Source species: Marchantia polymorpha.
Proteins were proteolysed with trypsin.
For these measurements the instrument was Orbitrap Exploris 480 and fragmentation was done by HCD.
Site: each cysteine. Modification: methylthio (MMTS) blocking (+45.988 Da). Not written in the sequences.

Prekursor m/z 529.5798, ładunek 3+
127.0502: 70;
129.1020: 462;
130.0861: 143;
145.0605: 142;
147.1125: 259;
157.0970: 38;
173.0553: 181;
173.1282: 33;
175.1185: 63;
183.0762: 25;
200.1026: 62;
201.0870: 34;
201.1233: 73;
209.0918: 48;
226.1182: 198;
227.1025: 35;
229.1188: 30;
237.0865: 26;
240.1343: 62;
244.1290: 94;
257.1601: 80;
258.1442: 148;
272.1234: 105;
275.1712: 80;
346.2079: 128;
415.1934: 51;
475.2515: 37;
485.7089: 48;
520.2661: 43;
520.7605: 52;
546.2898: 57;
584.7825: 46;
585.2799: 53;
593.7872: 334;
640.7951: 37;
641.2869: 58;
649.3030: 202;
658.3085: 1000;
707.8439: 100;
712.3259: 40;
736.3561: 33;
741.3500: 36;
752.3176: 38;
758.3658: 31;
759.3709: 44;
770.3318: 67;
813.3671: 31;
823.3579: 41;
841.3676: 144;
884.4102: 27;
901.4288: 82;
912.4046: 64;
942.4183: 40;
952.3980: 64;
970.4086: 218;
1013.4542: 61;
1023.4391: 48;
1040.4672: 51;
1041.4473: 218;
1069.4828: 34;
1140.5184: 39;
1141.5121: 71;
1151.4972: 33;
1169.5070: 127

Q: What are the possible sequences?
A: DGVEERPEEAEAQK
Probability correct: 0.99

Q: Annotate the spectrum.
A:
129.1020,y1-H2O
130.0861,y1-NH3
145.0605,a2
147.1125,y1
157.0970,int. GV
173.0553,b2
183.0762,int. EA-H2O
200.1026,int. AQ
201.0870,int. EA
201.1233,int. VE-CO
209.0918,int. PE-H2O
227.1025,int. PE
229.1188,int. VE
244.1290,a3
257.1601,y2-H2O
258.1442,y2-NH3
272.1234,b3
275.1712,y2
346.2079,y3
415.1934,int. EER
475.2515,y4
520.2661,y9-H2O²⁺
546.2898,y5
584.7825,y10-H2O²⁺
585.2799,y10-NH3²⁺
593.7872,y10²⁺
649.3030,y11-H2O²⁺
658.3085,y11²⁺
707.8439,y12²⁺
736.3561,y13²⁺
884.4102,a8
901.4288,y8
912.4046,b8
1013.4542,a9
1023.4391,b9-H2O
1041.4473,b9

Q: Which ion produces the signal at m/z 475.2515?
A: Ion y4 is the peak at m/z 475.2515: the last 4 residues (EAQK), charge 1+.